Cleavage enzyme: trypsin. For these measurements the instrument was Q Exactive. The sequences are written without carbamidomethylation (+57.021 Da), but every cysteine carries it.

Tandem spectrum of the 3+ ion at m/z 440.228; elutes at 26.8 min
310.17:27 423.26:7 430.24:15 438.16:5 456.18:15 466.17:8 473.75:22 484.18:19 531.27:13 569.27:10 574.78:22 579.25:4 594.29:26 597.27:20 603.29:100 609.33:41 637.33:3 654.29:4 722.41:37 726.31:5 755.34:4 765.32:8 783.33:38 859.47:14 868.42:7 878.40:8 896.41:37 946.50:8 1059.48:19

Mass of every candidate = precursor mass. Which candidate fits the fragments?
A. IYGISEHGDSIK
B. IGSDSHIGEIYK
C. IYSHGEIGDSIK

Option B: IGSDSHIGEIYK. How many b and y ions match? 2 for A, 13 for B and 2 for C.

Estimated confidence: very strong, 99%
Fragment ions:
603.29 y11++
609.33 y5
896.41 b9
722.41 y6
310.17 y2
594.29 y11-H2O++
473.75 y8++
574.78 y10++
597.27 b6
430.24 y7++
859.47 y7
531.27 y9++
878.40 b9-H2O
946.50 y8
423.26 y3
868.42 a9
579.25 b6-H2O